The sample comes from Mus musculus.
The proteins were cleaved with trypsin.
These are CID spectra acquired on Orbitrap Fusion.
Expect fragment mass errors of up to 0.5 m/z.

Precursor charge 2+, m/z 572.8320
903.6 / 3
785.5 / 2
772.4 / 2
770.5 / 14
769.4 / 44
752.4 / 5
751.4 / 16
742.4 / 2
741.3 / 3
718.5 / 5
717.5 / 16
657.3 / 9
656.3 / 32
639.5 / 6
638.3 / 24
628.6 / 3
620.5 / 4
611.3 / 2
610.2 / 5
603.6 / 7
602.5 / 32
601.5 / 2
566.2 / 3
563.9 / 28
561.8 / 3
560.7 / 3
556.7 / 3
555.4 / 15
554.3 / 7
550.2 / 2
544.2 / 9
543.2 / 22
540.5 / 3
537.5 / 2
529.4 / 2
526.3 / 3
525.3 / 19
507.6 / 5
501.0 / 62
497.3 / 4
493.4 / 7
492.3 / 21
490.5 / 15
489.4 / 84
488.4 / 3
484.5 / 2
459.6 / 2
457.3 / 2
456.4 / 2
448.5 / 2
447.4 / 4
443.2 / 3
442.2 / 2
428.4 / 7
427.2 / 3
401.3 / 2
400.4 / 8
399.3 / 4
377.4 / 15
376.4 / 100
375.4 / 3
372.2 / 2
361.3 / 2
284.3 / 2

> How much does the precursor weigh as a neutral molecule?
Mass (neutral) 1143.649 Da, computed as (m/z − 1.00728) × 2.

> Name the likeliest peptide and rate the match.
* SGPWDLLK[+229.1629] (confidence 99%)

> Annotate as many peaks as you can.
376.4 [y1], 377.4 [y1 iso1], 428.4 [b4], 489.4 [y2], 490.5 [y2 iso1], 501.0 [y6++], 525.3 [b5-H2O], 526.3 [b5-H2O iso1], 543.2 [b5], 544.2 [b5 iso1], 563.9 [prec-H2O++], 602.5 [y3], 603.6 [y3 iso1], 638.3 [b6-H2O], 639.5 [b6-H2O iso1], 656.3 [b6], 657.3 [b6 iso1], 717.5 [y4], 718.5 [y4 iso1], 751.4 [b7-H2O], 752.4 [b7-H2O iso1], 769.4 [b7], 770.5 [b7 iso1], 903.6 [y5]

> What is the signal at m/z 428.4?
You are looking at b4 at m/z 428.4, which corresponds to the first 4 residues (SGPW), charge 1+.

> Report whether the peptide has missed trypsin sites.
No missed sites.

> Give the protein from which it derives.
DNA segment, Chr 17, human D6S56E 5 (D17H6S56E-5, A0ABJ3HKP8), residues 309 to 316.